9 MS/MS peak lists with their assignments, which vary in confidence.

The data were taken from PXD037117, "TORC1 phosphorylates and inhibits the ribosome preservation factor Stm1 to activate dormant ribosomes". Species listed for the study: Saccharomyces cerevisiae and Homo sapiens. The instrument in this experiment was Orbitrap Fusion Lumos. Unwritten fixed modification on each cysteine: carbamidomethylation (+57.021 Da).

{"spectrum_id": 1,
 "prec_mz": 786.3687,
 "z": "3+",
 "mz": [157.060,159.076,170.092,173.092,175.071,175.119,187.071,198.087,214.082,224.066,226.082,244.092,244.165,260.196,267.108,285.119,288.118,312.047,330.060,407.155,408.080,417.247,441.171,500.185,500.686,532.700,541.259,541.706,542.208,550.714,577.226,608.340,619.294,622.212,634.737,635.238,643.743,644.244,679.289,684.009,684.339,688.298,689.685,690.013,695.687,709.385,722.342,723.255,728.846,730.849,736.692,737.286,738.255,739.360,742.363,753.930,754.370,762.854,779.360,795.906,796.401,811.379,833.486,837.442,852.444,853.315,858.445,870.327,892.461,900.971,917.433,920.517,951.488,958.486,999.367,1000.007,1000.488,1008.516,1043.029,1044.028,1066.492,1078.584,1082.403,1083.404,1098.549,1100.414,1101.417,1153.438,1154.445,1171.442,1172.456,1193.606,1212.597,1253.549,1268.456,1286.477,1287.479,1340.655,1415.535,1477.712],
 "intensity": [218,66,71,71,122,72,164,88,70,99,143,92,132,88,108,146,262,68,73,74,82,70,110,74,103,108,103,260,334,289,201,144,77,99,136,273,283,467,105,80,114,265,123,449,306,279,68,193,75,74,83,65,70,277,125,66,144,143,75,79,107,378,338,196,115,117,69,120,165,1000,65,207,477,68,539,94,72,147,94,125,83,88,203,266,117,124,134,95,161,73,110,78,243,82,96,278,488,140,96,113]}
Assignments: 260.196 -> y(2) +LK, 608.340 -> y(5) +SNF, 709.385 -> y(6) +T, 837.442 -> y(7) +Q, 951.488 -> y(8) +N, 1098.549 -> y(9) +F, 1212.597 -> y(10) +N, 1340.655 -> y(11) +Q, 1477.712 -> y(12) +H, 739.360 -> y(12)^2+, 795.906 -> y(13)^2+ +L, 852.444 -> y(14)^2+ +L, 900.971 -> y(15)^2+ +P, 1008.516 -> y(17)^2+ +NT, 175.071 -> b(2) +SS, 730.849 -> y(12)-NH3^2+, 892.461 -> y(15)-NH3^2+, 1000.007 -> y(17)-NH3^2+, 1043.029 -> y(18)-H3PO4^2+, 157.060 -> b(2)-H2O, 244.092 -> b(3)-H3PO4, 796.401 -> y(13)^2+ 13C
Putative IDs:
1) SSS[+79.9663]NTPLLHQNFNQTSNFLK	weak, 40%
2) SSSNT[+79.9663]PLLHQNFNQTSNFLK	weak, 40%
3) S[+79.9663]SSNTPLLHQNFNQTSNFLK	very weak, 15%
4) SS[+79.9663]SNTPLLHQNFNQTSNFLK	very weak, 5%
Same sequence; the site is what is uncertain.

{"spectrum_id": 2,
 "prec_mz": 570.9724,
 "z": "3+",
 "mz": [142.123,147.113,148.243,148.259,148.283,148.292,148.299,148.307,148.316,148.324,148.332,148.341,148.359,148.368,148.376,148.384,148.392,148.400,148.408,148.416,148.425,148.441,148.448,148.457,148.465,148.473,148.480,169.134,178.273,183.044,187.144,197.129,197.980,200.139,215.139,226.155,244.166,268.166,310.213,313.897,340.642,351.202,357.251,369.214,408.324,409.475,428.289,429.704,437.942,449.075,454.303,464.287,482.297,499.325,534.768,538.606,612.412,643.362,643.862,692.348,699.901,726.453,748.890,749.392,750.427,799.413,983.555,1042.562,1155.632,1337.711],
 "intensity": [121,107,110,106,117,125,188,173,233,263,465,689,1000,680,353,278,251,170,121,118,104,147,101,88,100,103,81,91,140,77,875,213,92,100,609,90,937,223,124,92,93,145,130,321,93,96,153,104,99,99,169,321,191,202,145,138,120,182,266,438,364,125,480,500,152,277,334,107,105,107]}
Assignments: 147.113 -> y(1) +K, 244.166 -> y(2) +P, 357.251 -> y(3) +L, 428.289 -> y(4) +A, 499.325 -> y(5) +A, 612.412 -> y(6) +L, 726.453 -> y(7) +N, 692.348 -> y(13)^2+, 748.890 -> y(14)^2+ +I, 799.413 -> y(15)^2+ +T, 215.139 -> b(2) +IT, 226.155 -> y(2)-H2O, 482.297 -> y(5)-NH3, 983.555 -> y(10)-H3PO4, 643.362 -> y(13)-H3PO4^2+, 699.901 -> y(14)-H3PO4^2+, 750.427 -> y(15)-H3PO4^2+, 197.129 -> b(2)-H2O, 310.213 -> b(3)-H2O, 187.144 -> a(2), 643.862 -> y(13)-H3PO4^2+ 13C, 749.392 -> y(14)^2+ 13C
Putative IDs:
1) ITISSKSS[+79.9663]TNLAALPK	weak, 45%
2) ITISSKS[+79.9663]STNLAALPK	very weak, 35%
3) ITISSKSST[+79.9663]NLAALPK	very weak, 10%
4) ITISS[+79.9663]KSSTNLAALPK	very weak, 5%
Same sequence; the site is what is uncertain.

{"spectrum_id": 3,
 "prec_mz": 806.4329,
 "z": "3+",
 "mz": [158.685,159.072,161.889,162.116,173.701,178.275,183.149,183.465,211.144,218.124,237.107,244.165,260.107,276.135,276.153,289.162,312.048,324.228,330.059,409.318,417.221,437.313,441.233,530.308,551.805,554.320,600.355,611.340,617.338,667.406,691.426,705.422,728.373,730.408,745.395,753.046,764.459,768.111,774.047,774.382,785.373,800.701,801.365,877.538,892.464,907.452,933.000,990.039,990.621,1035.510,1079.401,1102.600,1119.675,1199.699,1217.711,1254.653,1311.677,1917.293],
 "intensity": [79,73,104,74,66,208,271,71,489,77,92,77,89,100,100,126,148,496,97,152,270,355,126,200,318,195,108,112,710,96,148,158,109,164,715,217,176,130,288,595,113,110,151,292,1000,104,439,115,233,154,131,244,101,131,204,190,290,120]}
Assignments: 289.162 -> y(2) +NR, 417.221 -> y(3) +Q, 530.308 -> y(4) +I, 617.338 -> y(5) +S, 745.395 -> y(6) +Q, 892.464 -> y(7) +F, 1102.600 -> y(9) +PL, 551.805 -> y(9)^2+, 211.144 -> b(2) +IP, 324.228 -> b(3) +I, 437.313 -> b(4) +I, 764.459 -> b(7) +PTE, 877.538 -> b(8) +L, 990.621 -> b(9) +I, 728.373 -> y(6)-NH3, 1217.711 -> b(12)-H3PO4, 183.149 -> a(2), 409.318 -> a(4), 276.135 -> int FQ, 441.233 -> int IPTE, 554.320 -> int PTELI, 611.340 -> int PTELIG
Putative IDs:
1) IPIIPTELIGTS[+79.9663]PLFQSIQNR	moderate, 80%
2) IPIIPTELIGT[+79.9663]SPLFQSIQNR	very weak, 20%
Same sequence; the site is what is uncertain.

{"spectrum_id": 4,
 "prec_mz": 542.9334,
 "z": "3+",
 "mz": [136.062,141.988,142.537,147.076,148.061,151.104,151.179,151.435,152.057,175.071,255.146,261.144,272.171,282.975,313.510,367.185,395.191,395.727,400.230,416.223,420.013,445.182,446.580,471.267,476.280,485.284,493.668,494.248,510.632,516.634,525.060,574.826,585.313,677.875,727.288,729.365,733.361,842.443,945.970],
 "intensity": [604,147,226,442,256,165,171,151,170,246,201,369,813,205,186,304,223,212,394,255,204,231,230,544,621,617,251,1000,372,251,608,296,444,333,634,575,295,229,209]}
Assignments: 272.171 -> y(2) +PR, 400.230 -> y(3) +Q, 471.267 -> y(4) +A, 585.313 -> y(5) +N, 729.365 -> y(7) +GS, 842.443 -> y(8) +L, 175.071 -> b(2) +SS, 255.146 -> y(2)-NH3, 147.076 -> a(2)
Putative IDs:
1) SSTS[+79.9663]LKTLGSNAQPR	weak, 60%
2) SST[+79.9663]SLKTLGSNAQPR	very weak, 25%
3) SSTSLKT[+79.9663]LGSNAQPR	very weak, 5%
Same sequence; the site is what is uncertain.

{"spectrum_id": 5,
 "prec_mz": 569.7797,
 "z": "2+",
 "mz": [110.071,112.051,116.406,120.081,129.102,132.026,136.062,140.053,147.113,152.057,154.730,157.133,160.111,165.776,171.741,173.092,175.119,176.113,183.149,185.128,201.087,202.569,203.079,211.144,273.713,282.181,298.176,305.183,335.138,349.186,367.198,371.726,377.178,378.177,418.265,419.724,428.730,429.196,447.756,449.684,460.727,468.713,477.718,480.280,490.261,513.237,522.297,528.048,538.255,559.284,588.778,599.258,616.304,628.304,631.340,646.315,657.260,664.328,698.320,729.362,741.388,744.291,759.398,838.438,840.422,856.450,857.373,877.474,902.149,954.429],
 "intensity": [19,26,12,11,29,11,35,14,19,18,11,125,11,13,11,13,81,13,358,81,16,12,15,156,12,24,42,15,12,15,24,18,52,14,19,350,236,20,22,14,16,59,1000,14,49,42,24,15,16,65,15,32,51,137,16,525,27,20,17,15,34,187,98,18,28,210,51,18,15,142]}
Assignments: 175.119 -> y(1) +R, 377.178 -> y(3) +SD, 490.261 -> y(4) +L, 657.260 -> y(5) +S[+79.9663], 744.291 -> y(6) +S, 857.373 -> y(7) +I, 429.196 -> y(7)^2+, 954.429 -> y(8) +P, 477.718 -> y(8)^2+, 513.237 -> y(9)^2+ +A, 185.128 -> b(2) +LA, 282.181 -> b(3) +P, 559.284 -> y(5)-H3PO4, 646.315 -> y(6)-H3PO4, 759.398 -> y(7)-H3PO4, 856.450 -> y(8)-H3PO4, 428.730 -> y(8)-H3PO4^2+, 468.713 -> y(8)-H2O^2+, 157.133 -> a(2), 183.149 -> int PI-CO, 211.144 -> int PI, 298.176 -> int PIS, 378.177 -> y(3) 13C
Putative IDs:
1) LAPISS[+79.9663]LSDR	very strong, 98%

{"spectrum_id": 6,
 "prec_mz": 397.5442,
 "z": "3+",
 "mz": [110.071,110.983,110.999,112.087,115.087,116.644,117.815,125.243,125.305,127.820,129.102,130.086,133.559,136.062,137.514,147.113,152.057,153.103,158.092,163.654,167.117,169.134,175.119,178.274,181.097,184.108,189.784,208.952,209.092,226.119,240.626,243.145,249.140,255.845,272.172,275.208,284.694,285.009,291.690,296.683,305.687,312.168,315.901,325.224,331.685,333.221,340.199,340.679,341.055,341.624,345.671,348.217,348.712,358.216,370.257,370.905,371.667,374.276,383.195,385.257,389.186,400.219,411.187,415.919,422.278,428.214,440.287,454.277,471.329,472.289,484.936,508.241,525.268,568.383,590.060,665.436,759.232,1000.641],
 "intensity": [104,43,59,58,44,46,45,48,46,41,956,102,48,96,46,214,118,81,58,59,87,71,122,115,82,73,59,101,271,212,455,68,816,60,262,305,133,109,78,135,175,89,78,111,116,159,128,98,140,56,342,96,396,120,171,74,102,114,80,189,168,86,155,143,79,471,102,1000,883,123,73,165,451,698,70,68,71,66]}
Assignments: 147.113 -> y(1) +K, 275.208 -> y(2) +K, 374.276 -> y(3) +V, 471.329 -> y(4) +P, 568.383 -> y(5) +P, 284.694 -> y(5)^2+, 665.436 -> y(6) +P, 333.221 -> y(6)^2+, 129.102 -> y(1)-H2O, 130.086 -> y(1)-NH3, 428.214 -> b(4)-H3PO4, 525.268 -> b(5)-H3PO4, 325.224 -> int PVK, 422.278 -> int PPVK
Putative IDs:
1) KS[+79.9663]ETPPPVKK	weak, 60%
2) KSET[+79.9663]PPPVKK	very weak, 35%
Same sequence; the site is what is uncertain.

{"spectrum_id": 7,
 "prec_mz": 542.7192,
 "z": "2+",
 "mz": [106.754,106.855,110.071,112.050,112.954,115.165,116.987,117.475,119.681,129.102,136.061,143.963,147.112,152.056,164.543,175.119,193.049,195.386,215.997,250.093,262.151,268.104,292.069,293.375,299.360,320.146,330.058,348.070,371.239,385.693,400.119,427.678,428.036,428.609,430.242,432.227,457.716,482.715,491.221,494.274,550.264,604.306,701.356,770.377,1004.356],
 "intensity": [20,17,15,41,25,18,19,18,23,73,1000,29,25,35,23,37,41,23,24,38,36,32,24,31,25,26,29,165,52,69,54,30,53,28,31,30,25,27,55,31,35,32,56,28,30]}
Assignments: no ion series assigned
Putative IDs: not identified

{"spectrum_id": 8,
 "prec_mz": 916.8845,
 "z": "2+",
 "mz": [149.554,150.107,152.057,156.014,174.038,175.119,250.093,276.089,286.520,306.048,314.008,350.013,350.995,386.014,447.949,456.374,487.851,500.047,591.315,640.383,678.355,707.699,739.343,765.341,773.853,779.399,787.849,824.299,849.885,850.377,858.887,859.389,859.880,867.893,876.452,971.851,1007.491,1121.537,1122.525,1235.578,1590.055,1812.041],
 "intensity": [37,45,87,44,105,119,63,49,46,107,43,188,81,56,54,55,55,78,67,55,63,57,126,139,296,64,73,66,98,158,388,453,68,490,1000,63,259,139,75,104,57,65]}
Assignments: 175.119 -> y(1) +R, 591.315 -> y(5), 678.355 -> y(6) +S, 779.399 -> y(7) +T, 876.452 -> y(8) +P, 1007.491 -> y(9) +M, 1121.537 -> y(10) +N, 1235.578 -> y(11) +N, 739.343 -> y(14)^2+ +GAN, 773.853 -> y(15)-H3PO4^2+, 867.893 -> p-H3PO4^2+, 1122.525 -> y(10) 13C
Putative IDs:
1) TSS[+79.9663]GANNNMPTSSNSKR	strong, 90%
2) T[+79.9663]SSGANNNMPTSSNSKR	very weak, 5%
Same sequence; the site is what is uncertain.

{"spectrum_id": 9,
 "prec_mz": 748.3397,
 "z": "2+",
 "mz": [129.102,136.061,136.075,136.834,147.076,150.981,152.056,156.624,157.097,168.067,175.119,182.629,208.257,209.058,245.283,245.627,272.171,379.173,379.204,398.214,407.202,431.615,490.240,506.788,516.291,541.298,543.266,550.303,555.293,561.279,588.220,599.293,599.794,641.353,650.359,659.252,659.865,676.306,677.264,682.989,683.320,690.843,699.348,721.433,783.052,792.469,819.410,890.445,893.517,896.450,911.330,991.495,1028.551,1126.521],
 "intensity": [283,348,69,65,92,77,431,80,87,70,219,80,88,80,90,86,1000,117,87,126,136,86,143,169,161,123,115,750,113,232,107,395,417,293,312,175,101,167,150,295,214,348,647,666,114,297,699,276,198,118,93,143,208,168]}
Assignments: 175.119 -> y(1) +R, 272.171 -> y(2) +P, 819.410 -> y(7), 890.445 -> y(8) +A, 991.495 -> y(9) +T, 677.264 -> b(6), 398.214 -> y(4)-H3PO4, 721.433 -> y(7)-H3PO4, 792.469 -> y(8)-H3PO4, 893.517 -> y(9)-H3PO4, 599.293 -> y(11)-H3PO4^2+, 407.202 -> b(4)-H3PO4, 588.220 -> b(5)-H2O, 659.252 -> b(6)-H2O, 1126.521 -> b(11)-H3PO4, 699.348 -> p-H3PO4^2+, 599.794 -> y(11)-H3PO4^2+ 13C
Putative IDs:
1) LSS[+79.9663]HTAPIIGS[+79.9663]PR	strong, 85%
2) LS[+79.9663]SHTAPIIGS[+79.9663]PR	very weak, 10%
Same sequence; the site is what is uncertain.